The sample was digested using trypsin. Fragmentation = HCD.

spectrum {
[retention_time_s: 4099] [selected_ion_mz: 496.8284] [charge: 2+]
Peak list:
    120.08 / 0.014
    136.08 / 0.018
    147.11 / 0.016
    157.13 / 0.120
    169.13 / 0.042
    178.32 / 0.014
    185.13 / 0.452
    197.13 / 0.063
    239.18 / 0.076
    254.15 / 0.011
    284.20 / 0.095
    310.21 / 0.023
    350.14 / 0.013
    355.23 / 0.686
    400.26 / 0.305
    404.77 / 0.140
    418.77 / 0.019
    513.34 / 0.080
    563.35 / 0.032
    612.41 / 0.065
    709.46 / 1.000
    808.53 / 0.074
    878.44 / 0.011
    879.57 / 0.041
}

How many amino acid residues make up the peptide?
The peptide is 10 residues long.

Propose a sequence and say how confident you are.
LAVPVIPGVK
Est. probability: 99%
Could also be: nothing close

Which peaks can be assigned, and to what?
y1: 147.11
y4: 400.26
y5: 513.34
y6: 612.41
y7: 709.46
y7(2+): 355.23
y8: 808.53
y8(2+): 404.77
y9: 879.57
b2: 185.13
b3: 284.20
a2: 157.13
internal VP-CO: 169.13
internal VP: 197.13
internal PGV: 254.15
internal PVI: 310.21
internal PVIPGV: 563.35

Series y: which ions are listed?
y1, y4, y5, y6, y7, y8 and y9.